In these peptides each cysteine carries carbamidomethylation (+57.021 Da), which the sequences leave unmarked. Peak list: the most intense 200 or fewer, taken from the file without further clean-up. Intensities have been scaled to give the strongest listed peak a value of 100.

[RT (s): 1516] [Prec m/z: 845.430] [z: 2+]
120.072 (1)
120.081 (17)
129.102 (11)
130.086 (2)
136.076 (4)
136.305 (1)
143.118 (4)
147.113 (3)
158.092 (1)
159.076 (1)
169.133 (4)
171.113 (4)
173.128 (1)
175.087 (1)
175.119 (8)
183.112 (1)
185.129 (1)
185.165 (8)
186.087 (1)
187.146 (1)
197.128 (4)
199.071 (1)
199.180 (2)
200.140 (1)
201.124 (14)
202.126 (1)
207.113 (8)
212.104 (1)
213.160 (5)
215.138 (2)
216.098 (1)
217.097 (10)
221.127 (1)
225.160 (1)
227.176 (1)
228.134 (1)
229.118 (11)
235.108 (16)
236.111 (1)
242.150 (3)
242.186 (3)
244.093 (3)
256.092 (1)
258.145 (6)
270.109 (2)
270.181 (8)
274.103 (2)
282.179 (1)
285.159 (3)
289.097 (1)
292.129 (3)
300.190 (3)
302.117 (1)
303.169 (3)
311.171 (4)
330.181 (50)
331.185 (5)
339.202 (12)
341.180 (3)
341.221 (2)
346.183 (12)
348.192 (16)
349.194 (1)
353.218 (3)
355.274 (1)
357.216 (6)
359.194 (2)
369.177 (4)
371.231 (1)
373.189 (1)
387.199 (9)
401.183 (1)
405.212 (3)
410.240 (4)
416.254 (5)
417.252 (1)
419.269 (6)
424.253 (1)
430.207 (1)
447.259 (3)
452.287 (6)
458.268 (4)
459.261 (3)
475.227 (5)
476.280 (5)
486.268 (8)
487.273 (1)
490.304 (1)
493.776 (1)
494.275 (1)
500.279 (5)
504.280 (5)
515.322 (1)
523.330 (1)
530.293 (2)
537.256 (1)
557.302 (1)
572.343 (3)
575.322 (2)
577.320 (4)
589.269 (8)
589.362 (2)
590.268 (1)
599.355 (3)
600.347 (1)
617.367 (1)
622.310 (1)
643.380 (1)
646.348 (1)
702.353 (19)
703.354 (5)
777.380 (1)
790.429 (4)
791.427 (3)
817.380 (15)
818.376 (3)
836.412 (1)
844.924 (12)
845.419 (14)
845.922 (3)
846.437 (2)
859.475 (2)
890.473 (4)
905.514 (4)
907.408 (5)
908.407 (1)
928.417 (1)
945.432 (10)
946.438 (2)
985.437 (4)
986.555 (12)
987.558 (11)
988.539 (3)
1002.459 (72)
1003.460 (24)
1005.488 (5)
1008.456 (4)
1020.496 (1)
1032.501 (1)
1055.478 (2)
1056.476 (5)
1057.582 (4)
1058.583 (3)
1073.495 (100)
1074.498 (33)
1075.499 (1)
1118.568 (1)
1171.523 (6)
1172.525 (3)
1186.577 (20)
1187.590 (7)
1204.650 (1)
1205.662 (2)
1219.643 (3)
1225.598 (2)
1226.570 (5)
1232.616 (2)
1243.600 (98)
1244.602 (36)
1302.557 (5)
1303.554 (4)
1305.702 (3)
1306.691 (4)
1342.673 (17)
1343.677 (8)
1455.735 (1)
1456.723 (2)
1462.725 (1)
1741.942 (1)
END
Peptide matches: no confident match
Observed mass: 1688.845 Da

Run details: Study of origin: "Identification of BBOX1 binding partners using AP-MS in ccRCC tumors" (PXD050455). Organism of origin: Homo sapiens. Sample details: material: cell-derived xenograft tumor; extract: HA-agarose immunoprecipitate, tryptic digest. Protein digestion was performed with trypsin. Spectra from Q Exactive HF, fragmentation method HCD.